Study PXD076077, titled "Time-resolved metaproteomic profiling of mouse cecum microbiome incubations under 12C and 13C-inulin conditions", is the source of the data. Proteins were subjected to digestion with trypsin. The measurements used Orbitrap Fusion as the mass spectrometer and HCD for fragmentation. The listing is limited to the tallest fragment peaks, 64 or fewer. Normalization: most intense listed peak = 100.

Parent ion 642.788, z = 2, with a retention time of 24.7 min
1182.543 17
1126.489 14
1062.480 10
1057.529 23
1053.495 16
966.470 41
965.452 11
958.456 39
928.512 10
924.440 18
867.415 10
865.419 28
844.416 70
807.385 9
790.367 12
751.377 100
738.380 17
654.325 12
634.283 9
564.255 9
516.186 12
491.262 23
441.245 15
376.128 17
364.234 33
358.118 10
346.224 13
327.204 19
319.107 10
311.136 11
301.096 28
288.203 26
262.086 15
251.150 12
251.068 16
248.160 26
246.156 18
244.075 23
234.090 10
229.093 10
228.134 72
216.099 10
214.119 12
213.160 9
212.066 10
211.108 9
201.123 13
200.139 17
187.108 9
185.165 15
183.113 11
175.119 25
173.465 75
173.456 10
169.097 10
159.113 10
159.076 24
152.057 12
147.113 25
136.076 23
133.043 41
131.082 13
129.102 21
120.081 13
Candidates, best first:
- GTC[Carbamidomethyl]TNPYGWTK | 99%
Modified residues: carbamidomethylation on C3 | Calculated monoisotopic mass: 1283.5605 Da | Matched intensity: 36% | Bond coverage: 8 of 10
Ion assignments: 147.113 is y1 | 248.160 is y2 | 491.262 is y4 | 654.325 is y5 | 751.377 is y6 | 865.419 is y7 | 966.470 is y8 | 1126.489 is y9 | 159.076 is b2 | 319.107 is b3 | 129.102 is y1-H2O | 301.096 is b3-H2O | 516.186 is b5-H2O | 131.082 is a2 | 358.118 is int C[Carbamidomethyl]TN-H2O | 376.128 is int C[Carbamidomethyl]TN | 133.043 is immonium C(cam) | 136.076 is immonium Y